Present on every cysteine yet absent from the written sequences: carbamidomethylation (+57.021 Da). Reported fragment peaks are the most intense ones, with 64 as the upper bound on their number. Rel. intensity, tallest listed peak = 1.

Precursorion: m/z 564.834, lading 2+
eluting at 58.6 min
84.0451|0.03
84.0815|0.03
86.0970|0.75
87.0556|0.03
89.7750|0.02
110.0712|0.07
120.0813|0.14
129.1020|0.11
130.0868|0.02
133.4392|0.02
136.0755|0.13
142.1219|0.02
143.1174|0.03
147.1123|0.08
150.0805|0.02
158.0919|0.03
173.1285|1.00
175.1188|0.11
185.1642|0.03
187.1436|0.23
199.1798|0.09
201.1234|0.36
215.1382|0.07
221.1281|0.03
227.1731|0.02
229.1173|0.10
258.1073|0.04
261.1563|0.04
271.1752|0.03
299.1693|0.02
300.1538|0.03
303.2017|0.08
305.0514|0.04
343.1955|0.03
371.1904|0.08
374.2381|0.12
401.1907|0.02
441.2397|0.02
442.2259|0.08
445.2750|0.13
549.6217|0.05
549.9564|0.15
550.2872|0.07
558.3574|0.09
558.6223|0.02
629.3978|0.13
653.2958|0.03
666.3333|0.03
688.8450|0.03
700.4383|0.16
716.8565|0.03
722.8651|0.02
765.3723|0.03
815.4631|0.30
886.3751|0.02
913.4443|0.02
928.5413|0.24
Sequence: SIIDAAIAAGVK
Assignment confidence: 99%
Competing matches: none
Intensity explained: 70%
Cleavages seen: 9 of 11
Protein match: NmrA-like domain-containing protein (SMACR_07474, A0A8S8ZJ84)
Residues: 90-101
Protein's organism: Sordaria macrospora
Order taken from the database: S1-I2, G10-V11
Peak labels:
ion	m/z
imm K-NH3	84.0815
imm L/I	86.0970
y1-H2O	129.1020
y1-NH3	130.0868
y1	147.1123
a2	173.1285
int II-CO	199.1798
b2	201.1234
int II	227.1731
int ID	229.1173
int DAA	258.1073
y6-NH3 2+	271.1752
int AAGV	299.1693
int IDA	300.1538
y3	303.2017
int IDAA	371.1904
y4	374.2381
y5	445.2750
y6	558.3574
y7	629.3978
y8	700.4383
y9	815.4631
y10	928.5413

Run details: This one is from Sordaria macrospora. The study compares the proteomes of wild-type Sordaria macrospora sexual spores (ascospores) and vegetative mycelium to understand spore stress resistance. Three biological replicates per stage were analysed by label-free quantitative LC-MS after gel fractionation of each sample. Experimental condition: genotype: wild type; medium: SWG medium. The protein sample was treated with trypsin for digestion. Which instrument and fragmentation? Q Exactive HF and HCD.